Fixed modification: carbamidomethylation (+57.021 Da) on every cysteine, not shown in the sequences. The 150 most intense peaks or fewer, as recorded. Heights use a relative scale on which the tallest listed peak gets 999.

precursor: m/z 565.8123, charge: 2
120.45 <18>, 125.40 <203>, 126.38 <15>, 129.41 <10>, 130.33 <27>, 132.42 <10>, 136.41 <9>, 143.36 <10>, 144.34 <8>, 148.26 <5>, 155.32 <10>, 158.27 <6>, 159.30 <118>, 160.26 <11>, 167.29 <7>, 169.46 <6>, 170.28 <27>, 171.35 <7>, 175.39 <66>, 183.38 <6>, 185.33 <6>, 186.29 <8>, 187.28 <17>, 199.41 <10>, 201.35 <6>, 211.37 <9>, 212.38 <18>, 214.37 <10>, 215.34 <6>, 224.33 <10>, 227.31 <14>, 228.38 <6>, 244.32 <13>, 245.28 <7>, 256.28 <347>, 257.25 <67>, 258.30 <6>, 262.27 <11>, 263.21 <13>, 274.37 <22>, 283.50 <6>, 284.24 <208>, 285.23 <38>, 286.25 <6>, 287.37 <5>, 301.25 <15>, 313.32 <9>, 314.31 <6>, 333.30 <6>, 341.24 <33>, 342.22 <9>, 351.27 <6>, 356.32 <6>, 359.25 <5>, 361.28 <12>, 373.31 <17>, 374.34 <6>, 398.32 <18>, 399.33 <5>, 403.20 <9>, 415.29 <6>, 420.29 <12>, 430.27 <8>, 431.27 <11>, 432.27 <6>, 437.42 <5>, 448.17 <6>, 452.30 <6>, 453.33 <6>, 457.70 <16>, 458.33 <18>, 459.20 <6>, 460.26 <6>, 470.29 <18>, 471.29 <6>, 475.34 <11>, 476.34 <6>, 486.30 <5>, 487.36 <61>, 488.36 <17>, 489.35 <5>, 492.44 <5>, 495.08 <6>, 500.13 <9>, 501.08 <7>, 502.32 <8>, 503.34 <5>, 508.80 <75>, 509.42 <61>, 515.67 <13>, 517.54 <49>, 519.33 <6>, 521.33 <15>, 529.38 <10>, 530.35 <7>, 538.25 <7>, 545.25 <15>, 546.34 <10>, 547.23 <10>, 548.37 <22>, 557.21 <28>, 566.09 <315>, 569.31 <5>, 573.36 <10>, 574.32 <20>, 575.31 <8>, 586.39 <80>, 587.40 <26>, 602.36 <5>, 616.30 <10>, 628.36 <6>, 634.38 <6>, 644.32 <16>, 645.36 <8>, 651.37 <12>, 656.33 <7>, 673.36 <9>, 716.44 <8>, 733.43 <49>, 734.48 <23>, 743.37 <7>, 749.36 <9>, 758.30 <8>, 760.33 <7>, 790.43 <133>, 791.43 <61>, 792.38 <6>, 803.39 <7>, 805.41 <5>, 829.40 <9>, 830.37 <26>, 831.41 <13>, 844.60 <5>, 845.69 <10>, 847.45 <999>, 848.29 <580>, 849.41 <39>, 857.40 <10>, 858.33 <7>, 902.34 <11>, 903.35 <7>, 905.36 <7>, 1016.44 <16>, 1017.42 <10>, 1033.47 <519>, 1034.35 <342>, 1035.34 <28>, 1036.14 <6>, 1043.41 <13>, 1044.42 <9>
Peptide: PWGGFVNVVR 99%
Mods: none
Chemical formula: C54H79N15O12
Precursor mass error: +6.0 ppm
Matched intensity: 64%
Bond coverage: 7 of 9
Matched peaks:
Imm-W: 159.30
a2 or y2-18: 256.28
y2: 274.37
b2: 284.24
b3: 341.24
y4: 487.36
y4 13C: 488.36
y9^2: 517.54
y5: 586.39
y5 13C: 587.40
y6: 733.43
y6 13C: 734.48
y7: 790.43
y7 13C: 791.43
y8-17: 830.37
y8-17 13C: 831.41
y8: 847.45
y8 13C: 848.29
y9: 1033.47
y9 13C: 1034.35

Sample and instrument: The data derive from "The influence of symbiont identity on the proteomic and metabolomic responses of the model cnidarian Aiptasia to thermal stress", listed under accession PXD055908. Sample species: Exaiptasia diaphana. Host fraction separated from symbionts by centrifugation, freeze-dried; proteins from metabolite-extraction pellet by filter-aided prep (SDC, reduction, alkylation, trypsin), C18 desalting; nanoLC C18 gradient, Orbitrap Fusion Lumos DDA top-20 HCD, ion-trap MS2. Sample conditions: material: host tissue fraction (symbionts removed). The sample was digested using trypsin. MS2 spectra: HCD, acquired on Orbitrap Fusion Lumos. Fragment masses are of low resolution, good to about 0.5 m/z.